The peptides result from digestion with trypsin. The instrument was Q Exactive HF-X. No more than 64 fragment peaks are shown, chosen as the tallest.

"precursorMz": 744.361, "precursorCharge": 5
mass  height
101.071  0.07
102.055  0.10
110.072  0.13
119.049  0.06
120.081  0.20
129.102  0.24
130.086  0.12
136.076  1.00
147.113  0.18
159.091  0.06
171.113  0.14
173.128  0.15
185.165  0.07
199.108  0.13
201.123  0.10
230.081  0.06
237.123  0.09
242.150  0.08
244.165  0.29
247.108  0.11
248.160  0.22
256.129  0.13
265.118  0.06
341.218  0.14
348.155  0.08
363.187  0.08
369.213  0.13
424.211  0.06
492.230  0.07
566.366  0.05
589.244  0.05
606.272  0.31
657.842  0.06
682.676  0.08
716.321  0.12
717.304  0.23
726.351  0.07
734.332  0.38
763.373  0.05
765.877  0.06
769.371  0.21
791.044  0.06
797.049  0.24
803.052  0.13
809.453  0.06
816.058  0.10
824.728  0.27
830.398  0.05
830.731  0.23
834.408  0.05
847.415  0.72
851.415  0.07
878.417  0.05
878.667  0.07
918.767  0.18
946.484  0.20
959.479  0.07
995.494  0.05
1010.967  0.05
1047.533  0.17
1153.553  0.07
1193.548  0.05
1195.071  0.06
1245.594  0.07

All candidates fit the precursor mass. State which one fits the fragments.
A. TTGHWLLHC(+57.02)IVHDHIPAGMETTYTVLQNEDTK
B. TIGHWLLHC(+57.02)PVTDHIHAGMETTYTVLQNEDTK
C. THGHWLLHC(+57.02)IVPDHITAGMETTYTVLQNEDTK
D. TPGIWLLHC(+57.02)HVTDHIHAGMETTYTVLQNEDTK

D, that is, TPGIWLLHC(+57.02)HVTDHIHAGMETTYTVLQNEDTK. The matched b and y ions number 17 for A, 20 for B, 17 for C and 23 for D.

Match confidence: high, 99%
Fragment ions: 136.076 (immonium Y), 847.415 (y7), 734.332 (y6), 606.272 (y5), 129.102 (y1-H2O), 717.304 (y6-NH3), 248.160 (y2), 769.371 (b20^3+), 946.484 (y8), 147.113 (y1), 1047.533 (y9), 173.128 (internal VT-CO), 171.113 (a2), 341.218 (a4), 110.072 (immonium H), 369.213 (b4), 256.129 (b3), 803.052 (b21^3+), 199.108 (b2), 130.086 (y1-NH3), 716.321 (y6-H2O), 247.108 (internal TY-H2O), 201.123 (internal VT), 102.055 (immonium E), 237.123 (internal TY-CO), 682.676 (b18^3+), 363.187 (y3), 242.150 (internal LQ), 101.071 (immonium Q), 959.479 (b16^2+), 1245.594 (b22-H2O^2+), 492.230 (y4), 726.351 (b19^3+), 1153.553 (b20^2+), 424.211 (y7^2+), 265.118 (internal TY), 1195.071 (b21-H2O^2+), 159.091 (immonium W), 765.877 (b13^2+), 657.842 (b11^2+), 834.408 (b14^2+), 589.244 (y5-NH3), 995.494 (b26^3+)